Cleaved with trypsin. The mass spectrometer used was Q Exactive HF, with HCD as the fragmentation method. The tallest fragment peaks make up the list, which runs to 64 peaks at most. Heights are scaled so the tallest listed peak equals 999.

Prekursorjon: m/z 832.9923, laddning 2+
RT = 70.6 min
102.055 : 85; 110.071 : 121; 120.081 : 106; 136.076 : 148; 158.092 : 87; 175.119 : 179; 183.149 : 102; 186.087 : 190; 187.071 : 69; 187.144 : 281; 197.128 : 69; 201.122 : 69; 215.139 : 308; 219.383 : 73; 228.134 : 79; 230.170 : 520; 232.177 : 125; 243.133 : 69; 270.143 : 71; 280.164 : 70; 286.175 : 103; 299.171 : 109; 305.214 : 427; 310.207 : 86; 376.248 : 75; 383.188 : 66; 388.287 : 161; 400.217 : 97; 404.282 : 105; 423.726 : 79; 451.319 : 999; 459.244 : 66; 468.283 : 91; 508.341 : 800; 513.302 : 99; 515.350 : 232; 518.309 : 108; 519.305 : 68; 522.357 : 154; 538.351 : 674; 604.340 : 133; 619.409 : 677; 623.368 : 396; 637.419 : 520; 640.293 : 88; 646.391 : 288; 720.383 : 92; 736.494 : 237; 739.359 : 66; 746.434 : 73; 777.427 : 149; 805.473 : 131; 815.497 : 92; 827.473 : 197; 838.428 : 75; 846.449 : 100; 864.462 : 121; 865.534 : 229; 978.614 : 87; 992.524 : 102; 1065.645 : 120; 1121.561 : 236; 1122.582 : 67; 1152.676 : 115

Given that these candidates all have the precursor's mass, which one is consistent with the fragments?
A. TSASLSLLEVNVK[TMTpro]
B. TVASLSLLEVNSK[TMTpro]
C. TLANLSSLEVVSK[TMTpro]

(C)

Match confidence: very strong, 99%
Explained peaks: {"imm E": 102.055, "a_2": 187.144, "b_2-H2O": 197.128, "b_2": 215.139, "b_3": 286.175, "internal LAN": 299.171, "intact tag": 305.214, "b_4-NH3": 383.188, "b_4": 400.217, "y_1": 451.319, "b_5": 513.302, "y_2": 538.351, "y_3-H2O": 619.409, "y_3": 637.419, "y_4": 736.494, "y_5": 865.534, "y_6": 978.614, "y_7": 1065.645, "y_8": 1152.676}